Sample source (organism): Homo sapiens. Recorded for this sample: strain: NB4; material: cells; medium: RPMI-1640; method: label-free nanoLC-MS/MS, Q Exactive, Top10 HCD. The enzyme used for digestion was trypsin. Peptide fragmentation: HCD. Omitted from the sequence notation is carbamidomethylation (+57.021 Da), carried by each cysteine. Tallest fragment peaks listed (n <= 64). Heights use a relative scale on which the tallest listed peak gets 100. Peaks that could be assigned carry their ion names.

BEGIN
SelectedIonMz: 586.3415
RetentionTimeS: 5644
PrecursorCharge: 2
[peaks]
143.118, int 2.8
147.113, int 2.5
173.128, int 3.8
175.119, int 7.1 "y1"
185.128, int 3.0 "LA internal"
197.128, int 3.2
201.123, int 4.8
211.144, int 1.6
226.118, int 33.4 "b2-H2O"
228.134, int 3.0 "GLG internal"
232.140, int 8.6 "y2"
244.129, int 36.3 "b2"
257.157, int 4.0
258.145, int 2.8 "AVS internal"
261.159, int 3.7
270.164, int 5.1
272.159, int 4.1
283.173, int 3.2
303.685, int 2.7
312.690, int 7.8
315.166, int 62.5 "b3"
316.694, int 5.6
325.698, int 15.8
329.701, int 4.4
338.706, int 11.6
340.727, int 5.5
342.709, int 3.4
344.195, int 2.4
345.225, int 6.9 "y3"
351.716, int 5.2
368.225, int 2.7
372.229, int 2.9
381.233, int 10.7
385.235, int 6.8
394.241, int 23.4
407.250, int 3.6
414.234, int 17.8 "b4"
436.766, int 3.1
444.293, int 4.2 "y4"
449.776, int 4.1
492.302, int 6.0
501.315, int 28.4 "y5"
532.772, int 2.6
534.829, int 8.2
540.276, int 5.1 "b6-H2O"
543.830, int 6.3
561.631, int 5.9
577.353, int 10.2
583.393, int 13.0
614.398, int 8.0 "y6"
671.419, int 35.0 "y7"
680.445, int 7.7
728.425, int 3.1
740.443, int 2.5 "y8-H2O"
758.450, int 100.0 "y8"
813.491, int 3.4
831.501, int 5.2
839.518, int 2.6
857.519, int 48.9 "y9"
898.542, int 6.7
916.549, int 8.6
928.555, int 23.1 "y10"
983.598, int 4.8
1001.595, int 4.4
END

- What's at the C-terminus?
  Arginine [R].

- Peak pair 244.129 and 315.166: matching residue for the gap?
  Taking the difference yields 71.037, in agreement with alanine (A), residue mass 71.037.

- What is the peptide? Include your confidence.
  [+43.0058]-SLAVSGLGVIGR 99%

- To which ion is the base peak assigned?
  m/z 758.450 is y8: the last 8 residues (SGLGVIGR), charge 1+.

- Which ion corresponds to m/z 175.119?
  m/z 175.119: y1, the last residue (R), charge 1+.

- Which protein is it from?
  DNA topoisomerase 2-beta (TOP2B, Q02880), residues 488 to 499.

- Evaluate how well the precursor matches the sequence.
  theoretical_mz=586.3433; error=-3.1 ppm.